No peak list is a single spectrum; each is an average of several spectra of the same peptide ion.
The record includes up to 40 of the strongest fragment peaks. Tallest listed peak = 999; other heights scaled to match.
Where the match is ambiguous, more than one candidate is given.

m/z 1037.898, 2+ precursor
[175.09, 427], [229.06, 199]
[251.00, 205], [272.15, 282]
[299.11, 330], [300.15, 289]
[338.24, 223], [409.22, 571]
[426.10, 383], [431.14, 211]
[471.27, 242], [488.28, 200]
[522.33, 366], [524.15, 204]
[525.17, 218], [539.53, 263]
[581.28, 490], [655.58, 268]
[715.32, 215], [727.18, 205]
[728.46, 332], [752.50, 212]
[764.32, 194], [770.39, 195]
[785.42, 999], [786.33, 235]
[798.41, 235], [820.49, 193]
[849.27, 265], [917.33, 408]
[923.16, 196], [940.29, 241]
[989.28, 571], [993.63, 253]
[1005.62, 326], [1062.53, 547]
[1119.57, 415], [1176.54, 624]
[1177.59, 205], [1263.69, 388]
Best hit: GGGGAGSGS(ph)SGSGGGGYGFGDAYR (prob. 45%) / GGGGAGSGSS(ph)GSGGGGYGFGDAYR (prob. 25%) / GGGGAGS(ph)GSSGSGGGGYGFGDAYR (prob. 20%) / GGGGAGSGSSGS(ph)GGGGYGFGDAYR (prob. 10%)
Fragment ions, assuming the first:
785.42 y7
1176.54 y12
989.28 precursor-H3PO4(2+)
409.22 y3
1062.53 y10
581.28 y5
175.09 y1
1119.57 y11
1263.69 y13
728.46 y6
1005.62 y9
300.15 b5
272.15 a5
786.33 y7 M+1
338.24 y2
1177.59 y12 M+1
229.06 b4

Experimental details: The analysed material came from Zea mays. The spectra were recorded with HCD fragmentation. Fragment m/z values are accurate only to about 0.5.